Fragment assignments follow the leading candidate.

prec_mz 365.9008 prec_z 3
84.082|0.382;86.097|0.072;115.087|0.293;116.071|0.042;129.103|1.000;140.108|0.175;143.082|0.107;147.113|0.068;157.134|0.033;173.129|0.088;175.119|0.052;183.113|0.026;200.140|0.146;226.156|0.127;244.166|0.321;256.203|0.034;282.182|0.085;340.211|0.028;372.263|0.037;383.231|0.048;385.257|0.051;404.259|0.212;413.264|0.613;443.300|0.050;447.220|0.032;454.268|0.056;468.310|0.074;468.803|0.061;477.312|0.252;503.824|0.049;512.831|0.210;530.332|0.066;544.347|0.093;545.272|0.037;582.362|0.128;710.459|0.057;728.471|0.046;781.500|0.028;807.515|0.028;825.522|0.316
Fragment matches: 147.113 [y1 +K]; 244.166 [y2 +P]; 372.263 [y3 +K]; 443.300 [y4 +A]; 544.347 [y5 +T]; 728.471 [y6 +K(+56.03)]; 825.522 [y7 +P]; 413.264 [y7^2+]; 477.312 [y8^2+ +K]; 512.831 [y9^2+ +A]; 143.082 [b2 +AA]; 129.103 [y1-H2O]; 226.156 [y2-H2O]; 710.459 [y6-H2O]; 807.515 [y7-H2O]; 404.259 [y7-H2O^2+]; 468.310 [y8-H2O^2+]; 468.803 [y8-NH3^2+]; 503.824 [y9-H2O^2+]; 115.087 [a2]; 200.140 [AK internal]; 282.182 [PK(+56.03) internal]; 383.231 [PK(+56.03)T internal]; 454.268 [PK(+56.03)TA internal]; 582.362 [PK(+56.03)TAK internal]; 84.082 [imm. K-NH3]
Matches:
1) AAKPK(+56.03)TAKPK, probability 0.90
PTMs: propionylation on K5; Chemical formula: C50H90N14O13; Precursor mass error: -0.6 ppm; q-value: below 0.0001; From protein: Histone H1.4 (H1-4, P10412); Location: 198-207; Organism: Homo sapiens; Observed mass: 1094.681 Da; Residues the ladder does not order: none

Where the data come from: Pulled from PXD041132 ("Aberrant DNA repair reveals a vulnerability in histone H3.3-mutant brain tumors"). The origin of the sample is Homo sapiens. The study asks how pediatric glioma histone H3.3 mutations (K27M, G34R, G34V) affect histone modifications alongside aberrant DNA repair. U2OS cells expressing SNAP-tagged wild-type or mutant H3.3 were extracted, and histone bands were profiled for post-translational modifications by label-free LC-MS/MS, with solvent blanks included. The peptides come from proteins digested with trypsin. Mass spectrometer Q Exactive HF, fragmentation HCD.